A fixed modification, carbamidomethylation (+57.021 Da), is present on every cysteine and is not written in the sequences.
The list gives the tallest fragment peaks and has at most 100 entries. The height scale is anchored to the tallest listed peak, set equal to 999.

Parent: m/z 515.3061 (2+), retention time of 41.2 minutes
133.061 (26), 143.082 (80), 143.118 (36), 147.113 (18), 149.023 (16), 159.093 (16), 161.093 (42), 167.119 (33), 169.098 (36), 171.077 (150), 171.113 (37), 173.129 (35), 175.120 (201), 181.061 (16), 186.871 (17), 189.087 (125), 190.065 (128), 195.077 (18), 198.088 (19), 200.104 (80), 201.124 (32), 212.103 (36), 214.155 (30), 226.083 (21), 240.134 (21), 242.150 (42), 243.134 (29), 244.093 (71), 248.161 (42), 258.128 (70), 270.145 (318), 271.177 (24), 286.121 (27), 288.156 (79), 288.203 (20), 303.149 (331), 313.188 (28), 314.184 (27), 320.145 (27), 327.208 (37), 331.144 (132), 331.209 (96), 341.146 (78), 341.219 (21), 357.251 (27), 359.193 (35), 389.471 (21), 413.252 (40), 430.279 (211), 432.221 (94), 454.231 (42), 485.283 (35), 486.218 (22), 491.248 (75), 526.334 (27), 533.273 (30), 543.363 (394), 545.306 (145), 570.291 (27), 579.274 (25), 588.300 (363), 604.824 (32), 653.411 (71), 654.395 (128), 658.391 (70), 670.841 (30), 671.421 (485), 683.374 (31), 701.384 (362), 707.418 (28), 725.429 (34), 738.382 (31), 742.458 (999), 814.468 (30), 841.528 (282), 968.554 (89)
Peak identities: 175.120: y1+ +R, 331.209: y2+ +K[Formyl], 430.279: y3+ +V, 543.363: y4+ +L, 671.421: y5+ +Q, 742.458: y6+ +A, 841.528: y7+ +V, 189.087: b2+ +ST, 288.156: b3+ +V, 359.193: b4+ +A, 314.184: y2-NH3+, 413.252: y3-NH3+, 526.334: y4-NH3+, 654.395: y5-NH3+, 725.429: y6-NH3+, 171.077: b2-H2O+, 270.145: b3-H2O+, 161.093: a2+, 143.118: internal VA-CO, 171.113: internal VA, 173.129: internal TV-CO, 200.104: internal AQ, 201.124: internal TV, 214.155: internal QL-CO, 242.150: internal QL, 313.188: internal AQL, 341.219: internal QLV
Proposed peptide: STVAQLVK[Formyl]R
Confidence in the match: very likely
Chemical formula: C44H80N14O14
Theoretical neutral mass: 1028.5978 Da
Bond coverage: 7 of 8
Protein match: ATP synthase F(1) complex subunit alpha, mitochondrial (Atp5f1a, Q03265)
Position in protein: 254-262

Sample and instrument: Sample: Mus musculus. Conditions of this sample: material: soleus muscle fiber sarcoplasm, laser-microdissected; extract: tryptic digest. The digestion used trypsin. Instrument: Q Exactive.